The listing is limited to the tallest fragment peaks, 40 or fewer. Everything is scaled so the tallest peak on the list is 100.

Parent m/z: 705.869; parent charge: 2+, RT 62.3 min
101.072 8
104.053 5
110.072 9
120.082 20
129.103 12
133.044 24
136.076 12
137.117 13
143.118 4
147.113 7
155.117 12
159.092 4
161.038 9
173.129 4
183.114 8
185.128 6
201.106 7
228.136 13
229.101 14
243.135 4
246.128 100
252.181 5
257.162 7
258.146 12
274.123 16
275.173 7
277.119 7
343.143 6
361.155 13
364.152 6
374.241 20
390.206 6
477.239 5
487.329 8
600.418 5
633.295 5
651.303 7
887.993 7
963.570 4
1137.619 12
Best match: C[Carbamidomethyl]LSSSFELIVQK (very strong)
Modified residues: carbamidomethylation on C1; Elemental formula: C62H103N15O20S; Theoretical neutral mass: 1409.7225 Da; Cleavages seen: 6 of 11; Source protein: Importin subunit beta-1 (KPNB1, Q14974); Measured neutral mass: 1409.723 Da
Marked peaks: 246.128 is a2+, 133.044 is a1+, 374.241 is y3+, 120.082 is imm(F), 274.123 is b2+, 228.136 is internal-VQ, 361.155 is b3+, 1137.619 is y10+, 129.103 is y1-H2O+, 258.146 is y2-NH3+, 101.072 is imm(Q), 487.329 is y4+, 275.173 is y2+, 147.113 is y1+, 277.119 is internal-FE, 257.162 is y2-H2O+, 343.143 is b3-H2O+, 364.152 is internal-SFE, 390.206 is internal-FEL, 477.239 is internal-SFEL, 243.135 is internal-EL

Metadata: Sample: Homo sapiens. Recorded for this sample: material: cultured colon cancer cells; method: Q Exactive LC-MS/MS. The fragmentation method was HCD.